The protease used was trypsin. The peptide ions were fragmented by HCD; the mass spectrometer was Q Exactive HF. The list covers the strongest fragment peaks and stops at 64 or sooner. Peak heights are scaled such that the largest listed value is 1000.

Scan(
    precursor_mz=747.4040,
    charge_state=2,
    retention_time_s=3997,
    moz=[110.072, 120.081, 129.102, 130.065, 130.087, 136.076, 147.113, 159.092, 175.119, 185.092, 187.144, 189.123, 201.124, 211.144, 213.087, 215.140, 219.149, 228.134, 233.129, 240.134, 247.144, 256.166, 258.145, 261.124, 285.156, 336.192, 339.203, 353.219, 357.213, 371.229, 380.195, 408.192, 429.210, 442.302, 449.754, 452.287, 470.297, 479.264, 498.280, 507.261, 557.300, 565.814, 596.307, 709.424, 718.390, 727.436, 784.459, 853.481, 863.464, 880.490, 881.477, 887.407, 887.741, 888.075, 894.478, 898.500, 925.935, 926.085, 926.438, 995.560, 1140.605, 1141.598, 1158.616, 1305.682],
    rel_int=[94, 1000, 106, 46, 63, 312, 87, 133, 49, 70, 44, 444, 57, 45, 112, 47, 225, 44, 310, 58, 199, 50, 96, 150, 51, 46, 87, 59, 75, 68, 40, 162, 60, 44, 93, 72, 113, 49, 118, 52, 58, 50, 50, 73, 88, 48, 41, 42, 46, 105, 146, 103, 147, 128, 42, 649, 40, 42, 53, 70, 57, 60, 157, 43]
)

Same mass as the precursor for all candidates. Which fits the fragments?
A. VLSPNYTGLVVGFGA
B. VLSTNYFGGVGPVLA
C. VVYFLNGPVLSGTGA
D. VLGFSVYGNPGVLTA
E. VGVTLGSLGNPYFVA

The answer is VGVTLGSLGNPYFVA, option E. Count the b and y ions that match: 0 for A, 0 for B, 0 for C, 0 for D and 12 for E.

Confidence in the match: confident
Labelled peaks:
* 120.081 = imm(F)
* 129.102 = a(2)
* 136.076 = imm(Y)
* 187.144 = int. TL-CO
* 189.123 = y(2)
* 201.124 = int. VT
* 215.140 = int. TL
* 219.149 = int. FV-CO
* 233.129 = int. PY-CO
* 240.134 = int. GVT-H2O
* 247.144 = int. FV
* 256.166 = b(3)
* 258.145 = int. GVT
* 261.124 = int. PY
* 285.156 = int. LGN
* 336.192 = y(3)
* 339.203 = b(4)-H2O
* 357.213 = b(4)
* 371.229 = int. GVTL
* 408.192 = int. PYF
* 442.302 = a(5)
* 452.287 = b(5)-H2O
* 470.297 = b(5)
* 507.261 = int. PYFV
* 596.307 = y(5)
* 709.424 = b(8)-H2O
* 727.436 = b(8)
* 784.459 = b(9)
* 880.490 = b(10)-H2O
* 881.477 = b(10)-NH3
* 898.500 = b(10)
* 995.560 = b(11)
* 1140.605 = b(12)-H2O
* 1141.598 = b(12)-NH3
* 1158.616 = b(12)
* 1305.682 = b(13)